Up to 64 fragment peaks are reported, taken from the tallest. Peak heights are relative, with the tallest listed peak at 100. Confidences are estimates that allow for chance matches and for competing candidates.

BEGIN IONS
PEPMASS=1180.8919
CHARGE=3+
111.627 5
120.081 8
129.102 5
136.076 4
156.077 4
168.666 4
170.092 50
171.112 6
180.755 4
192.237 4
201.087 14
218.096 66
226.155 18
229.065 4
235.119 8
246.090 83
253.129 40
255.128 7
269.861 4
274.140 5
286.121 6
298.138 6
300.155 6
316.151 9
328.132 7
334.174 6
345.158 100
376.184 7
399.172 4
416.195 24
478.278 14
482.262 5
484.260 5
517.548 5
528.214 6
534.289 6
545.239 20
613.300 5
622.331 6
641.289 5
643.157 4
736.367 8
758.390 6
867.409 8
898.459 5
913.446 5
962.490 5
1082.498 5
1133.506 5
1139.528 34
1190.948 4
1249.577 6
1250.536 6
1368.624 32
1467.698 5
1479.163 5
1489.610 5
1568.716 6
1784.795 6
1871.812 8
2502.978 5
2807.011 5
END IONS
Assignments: 156.08 = y1 | 253.13 = y2 | 478.28 = y4 | 622.33 = y6 | 736.37 = y7 | 867.41 = y8 | 1082.50 = y10 | 1139.53 = y11 | 1368.62 = y13 | 1467.70 = y14 | 1784.80 = y17 | 246.09 = b2 | 345.16 = b3 | 416.20 = b4 | 545.24 = b5 | 235.12 = y2-H2O | 1249.58 = y12-H2O | 1250.54 = y12-NH3 | 229.07 = b2-NH3 | 328.13 = b3-NH3 | 399.17 = b4-NH3 | 528.21 = b5-NH3 | 641.29 = b6-NH3 | 913.45 = b9-H2O | 218.10 = a2 | 171.11 = int VA | 201.09 = int AE | 226.16 = int PK | 274.14 = int SSV | 298.14 = int LDS-H2O | 300.16 = int VAE | 316.15 = int LDS | 334.17 = int SVF | 376.18 = int FLD | 120.08 = imm F | 136.08 = imm Y
Assignment: NMVAELSSVFLDSLYSTDTVTQGSQMNGSPKPH (prob. 0.90)
Modifications: none; Error: -0.3 ppm; Bond coverage: 15 of 32; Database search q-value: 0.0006; Organism: Homo sapiens; Order not shown by the fragments: N1-M2, L6-S16, T17-T19, T21-Q22, S24-Q25, G28-S29, P30-K31

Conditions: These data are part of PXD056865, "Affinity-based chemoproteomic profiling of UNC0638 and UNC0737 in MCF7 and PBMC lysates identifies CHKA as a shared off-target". The sample analysed here came from Homo sapiens. Recorded for this sample: strain: MCF7; material: whole cell lysate; extract: affinity pull-down on immobilised UNC0965 (biotinylated UNC0638). Digestion was done with trypsin. Data were collected on Q Exactive. The software merged each recognised isotope cluster into one peak at charge 1.